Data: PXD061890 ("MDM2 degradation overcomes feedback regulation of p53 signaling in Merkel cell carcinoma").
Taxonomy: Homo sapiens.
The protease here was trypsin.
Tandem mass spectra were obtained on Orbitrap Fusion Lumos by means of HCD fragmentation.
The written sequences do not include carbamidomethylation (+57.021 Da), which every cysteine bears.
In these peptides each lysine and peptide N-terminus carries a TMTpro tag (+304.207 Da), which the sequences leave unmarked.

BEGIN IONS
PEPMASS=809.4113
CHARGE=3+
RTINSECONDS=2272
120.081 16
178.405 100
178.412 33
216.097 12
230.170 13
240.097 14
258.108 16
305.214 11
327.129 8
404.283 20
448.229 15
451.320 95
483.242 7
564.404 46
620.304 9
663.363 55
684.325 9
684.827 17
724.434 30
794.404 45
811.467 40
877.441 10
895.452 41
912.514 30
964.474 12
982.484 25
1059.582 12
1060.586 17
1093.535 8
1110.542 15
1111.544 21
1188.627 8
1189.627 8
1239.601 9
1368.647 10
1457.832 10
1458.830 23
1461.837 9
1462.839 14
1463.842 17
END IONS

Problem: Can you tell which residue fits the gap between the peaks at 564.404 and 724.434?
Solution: The separation is 160.030, consistent with cysteine (C) with carbamidomethylation at residue mass 160.031.

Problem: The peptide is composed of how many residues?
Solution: 16 residues in total.

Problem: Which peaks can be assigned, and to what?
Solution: 451.320 = y1 | 564.404 = y2 | 724.434 = y3 | 811.467 = y4 | 912.514 = y5 | 1059.582 = y6 | 1188.627 = y7 | 404.283 = b1 | 663.363 = b4 | 794.404 = b5 | 895.452 = b6 | 982.484 = b7 | 1110.542 = b8 | 877.441 = b6-H2O | 964.474 = b7-H2O | 216.097 = internal-SQ | 240.097 = internal-QE-H2O | 258.108 = internal-QE | 120.081 = imm. F | 305.214 = tag ion | 1111.544 = b8 isotope | 1189.627 = y7 isotope

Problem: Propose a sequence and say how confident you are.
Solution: VGSDMTSQQEFTSCLK, very high

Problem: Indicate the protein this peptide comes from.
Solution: Peroxisomal biogenesis factor 19 (PEX19, P40855), residues 115 to 130.

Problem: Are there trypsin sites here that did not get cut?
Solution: The peptide contains none.

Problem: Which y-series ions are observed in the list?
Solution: y1, y2, y3, y4, y5, y6 and y7.